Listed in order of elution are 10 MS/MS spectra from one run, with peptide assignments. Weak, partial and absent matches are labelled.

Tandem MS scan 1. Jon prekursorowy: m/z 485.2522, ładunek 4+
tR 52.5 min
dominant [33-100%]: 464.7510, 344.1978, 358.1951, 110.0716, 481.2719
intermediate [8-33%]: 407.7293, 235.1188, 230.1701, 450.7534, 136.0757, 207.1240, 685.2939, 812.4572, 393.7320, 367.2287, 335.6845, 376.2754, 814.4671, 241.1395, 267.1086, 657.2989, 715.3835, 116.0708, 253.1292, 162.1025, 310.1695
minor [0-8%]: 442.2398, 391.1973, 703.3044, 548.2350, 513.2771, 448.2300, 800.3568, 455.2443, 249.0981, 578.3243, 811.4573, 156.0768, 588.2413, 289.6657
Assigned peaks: 116.0708 is y1 +P | 253.1292 is y2 +H | 703.3044 is y6 | 800.3568 is y7 +P | 367.2287 is b1 +(+229.16)-H | 481.2719 is b2 +N | 241.1395 is b2++ | 578.3243 is b3 +P | 289.6657 is b3++ | 715.3835 is b4 +H | 358.1951 is b4++ | 407.7293 is b5++ +V | 464.7510 is b6++ +N | 310.1695 is b6+++ | 513.2771 is b7++ +P | 235.1188 is y2-H2O | 685.2939 is y6-H2O | 249.0981 is int. EH-H2O | 267.1086 is int. EH | 448.2300 is int. NPHV | 548.2350 is int. PTGYE | 110.0716 is immonium H | 136.0757 is immonium Y | 230.1701 is intact tag
Match: (+229.16)-HNPHVNPLPTGYEHP
Chance of being right: 0.99
Other candidates: n/a
PTMs: a TMT 6/10/11-plex tag on the N-terminus
Formula: C85[13C]4H129N24[15N]O24
Precursor mass error: +2.6 ppm
Matched intensity: 67%
Backbone bonds with an ion: 11 of 14
Protein's organism: Mus musculus

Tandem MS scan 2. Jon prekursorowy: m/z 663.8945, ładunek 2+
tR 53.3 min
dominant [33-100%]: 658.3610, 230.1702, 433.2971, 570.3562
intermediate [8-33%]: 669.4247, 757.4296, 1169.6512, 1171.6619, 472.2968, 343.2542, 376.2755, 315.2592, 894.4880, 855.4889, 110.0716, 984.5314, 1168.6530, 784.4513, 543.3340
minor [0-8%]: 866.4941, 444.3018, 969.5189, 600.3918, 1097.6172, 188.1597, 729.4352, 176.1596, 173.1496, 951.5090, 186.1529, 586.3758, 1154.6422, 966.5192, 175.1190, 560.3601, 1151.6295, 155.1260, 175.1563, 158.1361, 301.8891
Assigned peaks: 376.2755 is y1 +K(+229.16) | 433.2971 is y2 +G | 570.3562 is y3 +H | 669.4247 is y4 +V | 784.4513 is y5 +D | 855.4889 is y6 +A | 984.5314 is y7 +E | 343.2542 is b1 +(+229.16)-L | 472.2968 is b2 +E | 543.3340 is b3 +A | 658.3610 is b4 +D | 757.4296 is b5 +V | 894.4880 is b6 +H | 951.5090 is b7 +G | 966.5192 is y7-H2O | 315.2592 is a1 | 444.3018 is a2 | 729.4352 is a5 | 866.4941 is a6 | 110.0716 is immonium H | 230.1702 is intact tag
Match: (+229.16)-LEADVHGK(+229.16)
Chance of being right: 0.99
Other candidates: n/a
PTMs: a TMT 6/10/11-plex tag on the N-terminus and a TMT 6/10/11-plex tag on K8
Formula: C53[13C]8H101N13[15N]2O17
Precursor mass error: +2.7 ppm
Matched intensity: 79%
Backbone bonds with an ion: 7 of 7
Protein's organism: Mus musculus

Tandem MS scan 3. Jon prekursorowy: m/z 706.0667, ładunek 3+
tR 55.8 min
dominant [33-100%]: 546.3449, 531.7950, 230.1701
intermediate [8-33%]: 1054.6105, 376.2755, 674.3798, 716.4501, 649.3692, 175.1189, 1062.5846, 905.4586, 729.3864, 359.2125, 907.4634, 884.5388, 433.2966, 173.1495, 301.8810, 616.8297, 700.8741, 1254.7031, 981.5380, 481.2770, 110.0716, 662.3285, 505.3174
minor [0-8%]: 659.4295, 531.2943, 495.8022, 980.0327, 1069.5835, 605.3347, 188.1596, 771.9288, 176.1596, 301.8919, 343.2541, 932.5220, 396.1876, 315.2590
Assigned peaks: no assignments
Match: none found

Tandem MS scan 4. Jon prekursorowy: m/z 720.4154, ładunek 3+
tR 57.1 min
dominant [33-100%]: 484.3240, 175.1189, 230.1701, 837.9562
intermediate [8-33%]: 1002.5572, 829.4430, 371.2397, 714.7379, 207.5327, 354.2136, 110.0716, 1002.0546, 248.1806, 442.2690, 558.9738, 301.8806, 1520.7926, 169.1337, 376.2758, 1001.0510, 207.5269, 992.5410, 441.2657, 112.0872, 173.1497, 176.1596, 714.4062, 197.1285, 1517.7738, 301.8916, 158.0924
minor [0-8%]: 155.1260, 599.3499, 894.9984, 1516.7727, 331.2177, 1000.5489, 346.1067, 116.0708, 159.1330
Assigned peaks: 175.1189 is y1 +R | 371.2397 is y3 +PV | 484.3240 is y4 +I | 599.3499 is y5 +D | 331.2177 is b1 +(+229.16)-T | 837.9562 is b10++ | 158.0924 is y1-NH3 | 354.2136 is y3-NH3 | 829.4430 is b10-NH3++ | 714.4062 is precursor-NH3+++ | 169.1337 is int. PV-CO | 197.1285 is int. PV | 112.0872 is immonium R-NH3 | 230.1701 is intact tag | 714.7379 is precursor-NH3+++ iso1
Match: (+229.16)-TLREESQK(+229.16)EDIPVR picked at isotope +1
Chance of being right: 0.90
Other candidates: n/a
PTMs: a TMT 6/10/11-plex tag on the N-terminus and a TMT 6/10/11-plex tag on K8
Formula: C87[13C]8H162N24[15N]2O30
Matched intensity: 60%
Backbone bonds with an ion: 5 of 13
Protein's organism: Mus musculus

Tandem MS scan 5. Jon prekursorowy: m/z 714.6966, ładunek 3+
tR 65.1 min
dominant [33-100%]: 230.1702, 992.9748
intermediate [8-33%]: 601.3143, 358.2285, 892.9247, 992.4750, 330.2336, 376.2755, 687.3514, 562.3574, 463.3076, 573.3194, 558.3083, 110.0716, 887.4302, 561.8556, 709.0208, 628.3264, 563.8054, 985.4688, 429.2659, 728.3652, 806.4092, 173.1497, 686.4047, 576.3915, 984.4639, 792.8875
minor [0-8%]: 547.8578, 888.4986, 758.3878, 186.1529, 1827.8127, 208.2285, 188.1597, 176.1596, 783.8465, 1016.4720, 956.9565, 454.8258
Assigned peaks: no assignments
Match: not identified

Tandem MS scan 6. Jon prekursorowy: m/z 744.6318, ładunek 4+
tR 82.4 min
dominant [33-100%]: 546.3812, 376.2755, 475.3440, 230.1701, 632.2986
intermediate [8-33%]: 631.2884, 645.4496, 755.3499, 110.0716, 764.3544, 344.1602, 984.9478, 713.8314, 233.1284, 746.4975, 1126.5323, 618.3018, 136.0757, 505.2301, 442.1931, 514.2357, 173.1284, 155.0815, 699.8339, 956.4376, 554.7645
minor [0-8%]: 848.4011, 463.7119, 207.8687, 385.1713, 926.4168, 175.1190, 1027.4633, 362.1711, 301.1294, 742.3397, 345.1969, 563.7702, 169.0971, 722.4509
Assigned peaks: 376.2755 is y1 +K(+229.16) | 475.3440 is y2 +V | 546.3812 is y3 +A | 645.4496 is y4 +V | 746.4975 is y5 +T | 345.1969 is b1 +(+229.16)-D | 631.2884 is b4 +NGD | 926.4168 is b7 +GTH | 463.7119 is b7++ | 1027.4633 is b8 +T | 514.2357 is b8++ | 1126.5323 is b9 +V | 563.7702 is b9++ | 632.2986 is b10++ +H | 713.8314 is b11++ +Y | 764.3544 is b12++ +T | 848.4011 is b14++ +PA | 956.4376 is b16++ +TD | 984.9478 is b17++ +G | 505.2301 is b8-H2O++ | 554.7645 is b9-H2O++ | 755.3499 is b12-H2O++ | 155.0815 is int. GP | 169.0971 is int. PA | 301.1294 is int. HY | 344.1602 is int. YTP-H2O | 362.1711 is int. YTP | 385.1713 is int. PATD | 442.1931 is int. PATDG | 110.0716 is immonium H | 136.0757 is immonium Y | 230.1701 is intact tag
Match: (+229.16)-DNGDGTHTVHYTPATDGPYTVAVK(+229.16) picked at isotope +1
Chance of being right: 0.99
Other candidates: n/a
PTMs: a TMT 6/10/11-plex tag on the N-terminus and a TMT 6/10/11-plex tag on K24
Formula: C125[13C]8H202N32[15N]2O43
Matched intensity: 90%
Backbone bonds with an ion: 16 of 23
Protein's organism: Mus musculus

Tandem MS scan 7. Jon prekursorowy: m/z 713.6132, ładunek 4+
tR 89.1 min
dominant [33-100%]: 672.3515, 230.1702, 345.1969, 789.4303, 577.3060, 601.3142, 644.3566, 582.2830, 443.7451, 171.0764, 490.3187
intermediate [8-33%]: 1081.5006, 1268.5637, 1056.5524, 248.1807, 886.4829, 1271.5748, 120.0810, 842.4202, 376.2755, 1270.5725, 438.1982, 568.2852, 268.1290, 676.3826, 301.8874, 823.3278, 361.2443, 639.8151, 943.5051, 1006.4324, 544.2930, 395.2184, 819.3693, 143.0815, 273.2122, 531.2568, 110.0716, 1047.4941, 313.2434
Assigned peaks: 376.2755 is y1 +K(+229.16) | 490.3187 is y3 +GG | 676.3826 is y5 +GE | 789.4303 is y6 +P(+15.99) | 395.2184 is y6++ | 886.4829 is y7 +P | 443.7451 is y7++ | 943.5051 is y8 +G | 1056.5524 is y9 +P(+15.99) | 577.3060 is y10++ +P | 544.2930 is b3 +(+229.16)-GEQ | 601.3142 is b4 +G | 672.3515 is b5 +A | 842.4202 is b7 +P(+15.99)G | 644.3566 is a5 | 143.0815 is int. P(+15.99)G-CO | 171.0764 is int. P(+15.99)G | 268.1290 is int. P(+15.99)GP | 438.1982 is int. P(+15.99)GPP(+15.99)G | 120.0810 is immonium F | 230.1702 is intact tag
Match: (+229.16)-GEQGAP(+15.99)GPSGFQGLP(+15.99)GPP(+15.99)GPP(+15.99)GEGGK(+229.16)
Chance of being right: 0.30
Other candidates: (+229.16)-GEQGAP(+15.99)GP(+15.99)SGFQGLPGPP(+15.99)GPP(+15.99)GEGGK(+229.16) - 0.05
These differ only in where the modification sits.

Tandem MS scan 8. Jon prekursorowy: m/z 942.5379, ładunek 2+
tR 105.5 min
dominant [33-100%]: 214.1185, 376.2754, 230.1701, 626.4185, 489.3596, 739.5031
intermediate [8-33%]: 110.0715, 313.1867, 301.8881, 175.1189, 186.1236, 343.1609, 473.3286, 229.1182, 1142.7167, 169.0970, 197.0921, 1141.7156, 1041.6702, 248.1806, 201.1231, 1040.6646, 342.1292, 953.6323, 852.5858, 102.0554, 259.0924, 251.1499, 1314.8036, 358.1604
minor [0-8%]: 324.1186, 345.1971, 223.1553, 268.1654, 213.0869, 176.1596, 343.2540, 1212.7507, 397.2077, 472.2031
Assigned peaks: 376.2754 is y1 +K(+229.16) | 489.3596 is y2 +I | 626.4185 is y3 +H | 739.5031 is y4 +L | 852.5858 is y5 +I | 953.6323 is y6 +T | 1040.6646 is y7 +S | 1141.7156 is y8 +T | 1212.7507 is y9 +A | 214.1185 is b2 +VN | 313.1867 is b3 +V | 197.0921 is b2-NH3 | 186.1236 is a2 | 201.1231 is int. VE-CO | 223.1553 is int. LH-CO | 229.1182 is int. VE | 251.1499 is int. LH | 259.0924 is int. EE | 343.1609 is int. NVE | 358.1604 is int. VEE | 472.2031 is int. NVEE | 102.0554 is immonium E | 110.0715 is immonium H | 230.1701 is intact tag | 1041.6702 is y7 iso1 | 1142.7167 is y8 iso1
Match: VNVEETATSTILHIK(+229.16)
Chance of being right: 0.99
Other candidates: n/a
PTMs: a TMT 6/10/11-plex tag on K15
Formula: C80[13C]4H143N20[15N]O27
Precursor mass error: +2.4 ppm
Matched intensity: 83%
Backbone bonds with an ion: 11 of 14
Protein's organism: Mus musculus

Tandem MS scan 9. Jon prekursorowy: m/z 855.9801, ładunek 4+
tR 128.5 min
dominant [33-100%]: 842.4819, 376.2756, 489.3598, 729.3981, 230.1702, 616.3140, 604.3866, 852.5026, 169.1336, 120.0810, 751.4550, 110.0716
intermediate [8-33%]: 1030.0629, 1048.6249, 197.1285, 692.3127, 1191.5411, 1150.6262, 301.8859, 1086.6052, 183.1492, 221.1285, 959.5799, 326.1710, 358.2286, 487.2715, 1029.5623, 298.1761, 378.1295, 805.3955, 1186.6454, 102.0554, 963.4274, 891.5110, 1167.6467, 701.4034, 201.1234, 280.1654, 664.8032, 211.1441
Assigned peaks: 376.2756 is y1 +K(+229.16) | 489.3598 is y2 +L | 604.3866 is y3 +D | 751.4550 is y4 +F | 852.5026 is y5 +T | 1048.6249 is y7 +PV | 358.2286 is b1 +(+229.16)-Q | 487.2715 is b2 +E | 616.3140 is b3 +E | 729.3981 is b4 +I | 842.4819 is b5 +L | 1167.6467 is b8 +PLD | 891.5110 is b11++ +QEK(+229.16) | 1029.5623 is b13++ +FE | 1150.6262 is b15++ +LE | 701.4034 is a4 | 169.1336 is int. PV-CO | 183.1492 is int. LP-CO | 197.1285 is int. PV | 201.1234 is int. VT | 211.1441 is int. LP | 280.1654 is int. PVT-H2O | 298.1761 is int. PVT | 326.1710 is int. PLD | 102.0554 is immonium E | 120.0810 is immonium F | 230.1702 is intact tag | 1030.0629 is b13++ iso1
Match: (+229.16)-QEEILPLDQEK(+229.16)FELEAPVTFDLK(+229.16) picked at isotope +2
Chance of being right: 0.98
Other candidates: n/a
PTMs: a TMT 6/10/11-plex tag on the N-terminus, a TMT 6/10/11-plex tag on K11 and a TMT 6/10/11-plex tag on K23
Formula: C149[13C]12H255N30[15N]3O47
Matched intensity: 83%
Backbone bonds with an ion: 15 of 22
Protein's organism: Mus musculus

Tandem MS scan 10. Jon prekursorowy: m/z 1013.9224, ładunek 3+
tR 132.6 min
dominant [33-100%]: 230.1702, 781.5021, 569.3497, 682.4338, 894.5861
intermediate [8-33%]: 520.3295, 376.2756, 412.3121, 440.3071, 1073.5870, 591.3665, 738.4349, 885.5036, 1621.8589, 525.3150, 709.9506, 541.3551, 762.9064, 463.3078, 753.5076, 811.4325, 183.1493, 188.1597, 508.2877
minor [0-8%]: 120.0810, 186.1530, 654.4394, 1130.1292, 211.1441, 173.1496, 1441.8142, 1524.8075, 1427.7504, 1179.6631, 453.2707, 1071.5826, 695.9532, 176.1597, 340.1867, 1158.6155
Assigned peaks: 376.2756 is y1 +K(+229.16) | 463.3078 is y2 +S | 520.3295 is y3 +G | 591.3665 is y4 +A | 738.4349 is y5 +F | 885.5036 is y6 +F | 1071.5826 is y7 +W | 1158.6155 is y8 +S | 1427.7504 is y11 +PTA | 1524.8075 is y12 +P | 762.9064 is y12++ | 1621.8589 is y13 +P | 811.4325 is y13++ | 1073.5870 is y18++ | 1130.1292 is y19++ +I | 1179.6631 is y20++ +V | 440.3071 is b2 +(+229.16)-PI | 569.3497 is b3 +E | 682.4338 is b4 +L | 781.5021 is b5 +V | 894.5861 is b6 +I | 709.9506 is b11++ | 412.3121 is a2 | 541.3551 is a3 | 654.4394 is a4 | 753.5076 is a5 | 183.1493 is int. IP-CO | 211.1441 is int. IP | 525.3150 is int. PITGR | 120.0810 is immonium F | 230.1702 is intact tag
Match: (+229.16)-PIELVIPITGRPPPTASWFFAGSK(+229.16)
Chance of being right: 0.99
Other candidates: n/a
PTMs: a TMT 6/10/11-plex tag on the N-terminus and a TMT 6/10/11-plex tag on K24
Formula: C140[13C]8H229N31[15N]2O35
Precursor mass error: +3.0 ppm
Matched intensity: 92%
Backbone bonds with an ion: 16 of 23
Protein's organism: Mus musculus

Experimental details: Species sampled: Mus musculus. The study examines sex differences in mouse heart proteomes across the genetically diverse Collaborative Cross founder strains, in four core genotypes mice separating hormonal from chromosomal effects, and in embryonic day 9.5 hearts. Adult hearts were quantified with TMT 10-plex sets mixing sexes and strains or genotypes; embryonic hearts were analysed label-free. The sample: material: heart; mixed conditions: sexes and strains or genotypes in one TMT set; fraction: 3. Protease for the digest: trypsin. The peptide ions were fragmented by HCD; the mass spectrometer was Q Exactive HF.